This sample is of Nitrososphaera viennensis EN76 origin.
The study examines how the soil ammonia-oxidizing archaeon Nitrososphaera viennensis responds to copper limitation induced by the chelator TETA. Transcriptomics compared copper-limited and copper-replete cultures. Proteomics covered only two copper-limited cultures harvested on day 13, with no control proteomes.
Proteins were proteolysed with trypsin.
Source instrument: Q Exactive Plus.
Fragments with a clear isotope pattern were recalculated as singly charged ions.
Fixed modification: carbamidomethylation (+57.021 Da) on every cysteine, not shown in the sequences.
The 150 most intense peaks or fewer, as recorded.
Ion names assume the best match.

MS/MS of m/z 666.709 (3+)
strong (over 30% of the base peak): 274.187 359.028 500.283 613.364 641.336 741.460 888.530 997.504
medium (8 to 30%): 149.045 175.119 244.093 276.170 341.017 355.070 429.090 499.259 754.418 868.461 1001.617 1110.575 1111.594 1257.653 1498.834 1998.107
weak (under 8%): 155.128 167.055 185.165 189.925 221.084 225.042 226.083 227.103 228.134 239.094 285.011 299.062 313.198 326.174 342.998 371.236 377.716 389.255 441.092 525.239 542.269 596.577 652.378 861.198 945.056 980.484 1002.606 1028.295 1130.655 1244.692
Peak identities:
y1: 175.12
y2: 274.19
y4: 500.28
y5: 613.36
y6: 741.46
y6^2: 371.24
y7: 888.53
y8: 1001.62
y9: 1130.66
y10: 1244.69
b2: 313.20
b4: 542.27
b5: 641.34
b6: 754.42
b6^2: 377.72
b7: 868.46
b8: 997.50
b8^2: 499.26
b9: 1110.58
b10: 1257.65
b12: 1498.83
b4-NH3: 525.24
b8-NH3: 980.48
precursor: 1998.11
int. NE-H2O: 226.08
int. PE: 227.10
int. LN: 228.13
int. NE: 244.09
int. FK: 276.17
int. LFK: 389.26
Top candidate: [Carbamyl]-LRDNVLNELFKIPEVR 85%; none of these 15%
Formula: C89H148N26O26
Share of listed intensity explained: 73%
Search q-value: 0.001
Source protein: Putative transcriptional regulator, AsnC family (NVIE_024360, A0A060HT92)
Location: 78-93
Protein's organism: Nitrososphaera viennensis
Measured neutral mass: 1997.105 Da